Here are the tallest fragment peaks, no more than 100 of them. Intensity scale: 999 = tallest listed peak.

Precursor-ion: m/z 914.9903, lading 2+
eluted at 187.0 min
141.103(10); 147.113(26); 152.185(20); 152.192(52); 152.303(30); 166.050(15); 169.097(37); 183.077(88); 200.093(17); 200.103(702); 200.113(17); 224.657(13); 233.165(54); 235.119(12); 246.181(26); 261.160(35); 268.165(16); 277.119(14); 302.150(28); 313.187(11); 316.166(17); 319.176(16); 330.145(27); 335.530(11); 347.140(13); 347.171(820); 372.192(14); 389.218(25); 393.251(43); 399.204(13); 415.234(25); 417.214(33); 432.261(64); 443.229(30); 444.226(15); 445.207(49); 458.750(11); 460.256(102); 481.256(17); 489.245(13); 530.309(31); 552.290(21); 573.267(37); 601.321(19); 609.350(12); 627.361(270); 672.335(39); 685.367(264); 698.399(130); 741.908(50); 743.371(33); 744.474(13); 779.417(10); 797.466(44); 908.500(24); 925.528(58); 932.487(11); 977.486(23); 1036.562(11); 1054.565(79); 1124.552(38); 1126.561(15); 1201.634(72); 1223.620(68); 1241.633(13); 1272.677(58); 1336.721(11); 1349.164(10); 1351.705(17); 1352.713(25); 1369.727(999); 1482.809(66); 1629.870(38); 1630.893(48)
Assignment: AQFLPAFEQVAPHFVK [99%]
PTMs: none | Molecular formula: C89H129N21O21 | Theoretical neutral mass: 1827.9672 Da | Mass error: -0.6 ppm | Share of listed intensity explained: 87% | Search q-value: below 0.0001 | Taxon: Drosophila melanogaster | Precursor neutral mass: 1827.966 Da
Fragment assignments: {"y1": 147.113, "y2": 246.181, "y3": 393.251, "y4": 530.309, "y5": 627.361, "y6": 698.399, "y7": 797.466, "y8": 925.528, "y9": 1054.565, "y10": 1201.634, "y10 2+": 601.321, "y11": 1272.677, "y12": 1369.727, "y12 2+": 685.367, "y13": 1482.809, "y13 2+": 741.908, "y14": 1629.870, "b2": 200.103, "b3": 347.171, "b4": 460.256, "y8-NH3": 908.500, "y9-H2O": 1036.562, "y12-H2O": 1351.705, "b2-NH3": 183.077, "b3-NH3": 330.145, "b4-NH3": 443.229, "a3": 319.176, "a4": 432.261, "internal PA-CO": 141.103, "internal PA": 169.097, "internal FL-CO": 233.165, "internal PH": 235.119, "internal FL": 261.160, "internal VAP": 268.165, "internal FE": 277.119, "internal PAF": 316.166, "internal QFL": 389.218, "internal PAFE": 445.207, "internal PHFV": 481.256, "internal PAFEQ": 573.267, "internal PAFEQV": 672.335, "y12-H2O 13C": 1352.713}

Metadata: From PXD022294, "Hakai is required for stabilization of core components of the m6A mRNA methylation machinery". The sample derives from Drosophila melanogaster. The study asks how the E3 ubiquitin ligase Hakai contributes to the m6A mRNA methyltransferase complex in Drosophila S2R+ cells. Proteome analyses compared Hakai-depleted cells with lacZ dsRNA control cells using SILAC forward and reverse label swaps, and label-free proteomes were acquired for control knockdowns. The sample: strain: S2R+; material: cells; genotype: control knockdown (lacZ dsRNA). Digestion protease: trypsin. Acquisition details: instrument Q Exactive Plus, fragmentation HCD.